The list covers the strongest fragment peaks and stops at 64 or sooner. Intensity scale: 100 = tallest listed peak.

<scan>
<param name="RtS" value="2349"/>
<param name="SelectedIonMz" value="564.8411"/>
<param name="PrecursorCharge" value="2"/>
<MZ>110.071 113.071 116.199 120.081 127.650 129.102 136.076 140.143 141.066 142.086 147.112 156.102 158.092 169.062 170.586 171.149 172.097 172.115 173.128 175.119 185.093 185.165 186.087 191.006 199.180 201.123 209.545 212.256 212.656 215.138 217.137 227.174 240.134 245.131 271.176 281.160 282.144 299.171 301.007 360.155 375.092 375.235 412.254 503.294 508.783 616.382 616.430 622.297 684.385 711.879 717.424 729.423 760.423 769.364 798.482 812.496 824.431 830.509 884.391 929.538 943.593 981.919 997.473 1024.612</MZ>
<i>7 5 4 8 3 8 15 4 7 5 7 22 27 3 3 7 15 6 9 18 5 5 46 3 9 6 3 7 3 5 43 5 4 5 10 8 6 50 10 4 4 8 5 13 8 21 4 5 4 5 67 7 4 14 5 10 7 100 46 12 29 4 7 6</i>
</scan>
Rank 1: NAILTIQK(lac)R
P(correct): 90%
Mods: lactylation on K8
Chemical formula: C49H89N15O15
Mass error: +1.2 ppm
Matched intensity: 54%
Bond coverage: 7 of 8
Residues whose order the peaks leave open: N1-A2
What each peak is: 830.51: y6, 717.42: y5, 299.17: b3, 186.09: b2, 943.59: y7, 158.09: a2, 616.38: y4, 175.12: y1, 503.29: y3, 812.50: y6-H2O, 271.18: a3, 199.18: int IL-CO, 281.16: b3-H2O, 375.24: y2, 282.14: b3-NH3, 215.14: int LT, 227.17: int IL, 412.25: b4, 169.06: b2-NH3

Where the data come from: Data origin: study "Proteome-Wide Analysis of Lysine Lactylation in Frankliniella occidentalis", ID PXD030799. The sample is from Frankliniella sp. BIOUG14947-G11. Sample details: material: whole insect; extract: anti-lactyllysine immunoaffinity enrichment. Protein digestion was performed with trypsin. Spectra were acquired by HCD fragmentation; the instrument was Q Exactive HF.